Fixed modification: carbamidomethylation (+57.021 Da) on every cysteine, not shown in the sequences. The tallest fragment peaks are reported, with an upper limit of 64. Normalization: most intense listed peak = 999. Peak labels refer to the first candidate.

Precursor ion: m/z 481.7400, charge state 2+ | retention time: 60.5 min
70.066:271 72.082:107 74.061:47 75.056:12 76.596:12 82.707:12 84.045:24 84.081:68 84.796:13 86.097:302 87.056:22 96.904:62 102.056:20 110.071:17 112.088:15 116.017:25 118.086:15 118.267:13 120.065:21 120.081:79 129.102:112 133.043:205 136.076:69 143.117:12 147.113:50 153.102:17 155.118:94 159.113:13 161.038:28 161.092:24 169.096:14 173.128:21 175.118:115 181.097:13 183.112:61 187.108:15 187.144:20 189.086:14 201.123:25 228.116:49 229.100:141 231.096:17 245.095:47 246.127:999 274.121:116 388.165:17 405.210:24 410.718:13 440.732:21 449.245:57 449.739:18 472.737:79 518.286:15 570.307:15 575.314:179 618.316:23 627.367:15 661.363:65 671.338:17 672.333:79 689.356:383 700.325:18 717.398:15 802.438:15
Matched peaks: 120.065 [y1+], 405.210 [y3+], 518.286 [y4+], 575.314 [y5+], 689.356 [y6+], 802.438 [y7+], 274.121 [b2+], 388.165 [b3+], 102.056 [y1-H2O+], 231.096 [y2-H2O+], 671.338 [y6-H2O+], 672.333 [y6-NH3+], 133.043 [a1+], 246.127 [a2+], 472.737 [p-H2O++], 74.061 [immonium T], 84.045 [immonium E-H2O], 86.097 [immonium L/I], 87.056 [immonium N], 112.088 [immonium R-NH3]
Best candidate: CLNGLRET, 0.99
Modified residues: only the fixed ones
Molecular formula: C38H67N13O14S
Calculated monoisotopic mass: 961.4651 Da
Bonds covered: 6 of 7
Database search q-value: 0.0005
Observed mass: 961.465 Da
Specificity: one end was not made by the enzyme

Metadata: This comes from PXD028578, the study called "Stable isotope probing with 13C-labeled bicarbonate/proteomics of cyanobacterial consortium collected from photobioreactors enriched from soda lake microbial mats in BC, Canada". Sample species: Phormidium sp. OSCR. Cell pellets lysed in SDT buffer with bead beating and heating; FASP tryptic digestion; nanoLC on 50 cm PepMap C18 column, 260 min gradient, Q Exactive Plus Orbitrap; 13C/12C of peptides by Calis-p. Sample conditions: material: cell pellet; treatment: 13C-bicarbonate (2% 13C); setting: stirred photobioreactor, 16:8 h light:dark. The peptides come from proteins digested with trypsin. The spectra were recorded with HCD fragmentation.